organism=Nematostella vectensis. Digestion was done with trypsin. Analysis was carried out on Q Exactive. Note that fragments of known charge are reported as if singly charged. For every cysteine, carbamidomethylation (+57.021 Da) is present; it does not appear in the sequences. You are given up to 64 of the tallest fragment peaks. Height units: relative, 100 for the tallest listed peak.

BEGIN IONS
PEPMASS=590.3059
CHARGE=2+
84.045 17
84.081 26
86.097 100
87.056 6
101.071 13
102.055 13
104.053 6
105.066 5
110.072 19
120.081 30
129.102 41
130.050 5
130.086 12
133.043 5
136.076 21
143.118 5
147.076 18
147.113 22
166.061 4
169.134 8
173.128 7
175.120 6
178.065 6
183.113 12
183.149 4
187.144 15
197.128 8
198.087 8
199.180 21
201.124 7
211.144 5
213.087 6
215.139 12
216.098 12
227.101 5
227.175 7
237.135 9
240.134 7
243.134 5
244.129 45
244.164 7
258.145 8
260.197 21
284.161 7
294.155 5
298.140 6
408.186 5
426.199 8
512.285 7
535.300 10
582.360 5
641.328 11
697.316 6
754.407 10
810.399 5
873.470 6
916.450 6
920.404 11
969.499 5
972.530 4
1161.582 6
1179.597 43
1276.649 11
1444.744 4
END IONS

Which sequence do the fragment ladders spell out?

Precursor (2+) at m/z 590.3059: neutral mass 1178.597 Da.

y ions, from the C-terminus, starting at water plus a proton (19.018):
y1 147.113: +128.095 = K
y2 260.197: +113.084 = L/I
y4 512.285: +252.088 = tentatively D + H, order unknown
y5 641.328: +129.043 = E
y6 754.407: +113.079 = L/I
y8 969.499: +215.092 = tentatively N + T, or Q + S, order unknown
Gap from the last y ion to MH+: 210.11 = residues left unassigned

The b-ion series, read from the N-terminus, with a start of 1.007 (one proton):
b ion 298.140: +297.133 = residues left unassigned
b ion 426.199: +128.059 = Q
b ion 920.404: +494.205 = residues left unassigned
Last b -> MH+ - H2O (whole peptide): 241.19 = tentatively K + L/I, order unknown

Between the cleavages of b 298.140 and y 969.499, by the precursor mass: 87.03 = S

Together the steps give <210.11>SQLE<252.088>LK, with each open stretch written as its mass. Mass does not tell L from I, so L stands for either.

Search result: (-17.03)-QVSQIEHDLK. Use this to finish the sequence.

210.11: (-17.03)-QV, 210.100 by calculation
252.088: HD, 252.086 by calculation
The peptide's calculated mass is 1178.593 Da.

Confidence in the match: 0.99
Identified fragments: {"y1": 147.113, "y2": 260.197, "y4": 512.285, "y5": 641.328, "y6": 754.407, "y8": 969.499, "b3": 298.140, "b4": 426.199, "b8": 920.404, "y1-H2O": 129.102, "y1-NH3": 130.086, "b4-H2O": 408.186, "a1": 84.045, "a2": 183.113, "precursor": 1179.597, "imm K-NH3": 84.081, "imm L/I": 86.097, "imm Q": 101.071, "imm E": 102.055, "imm H": 110.072}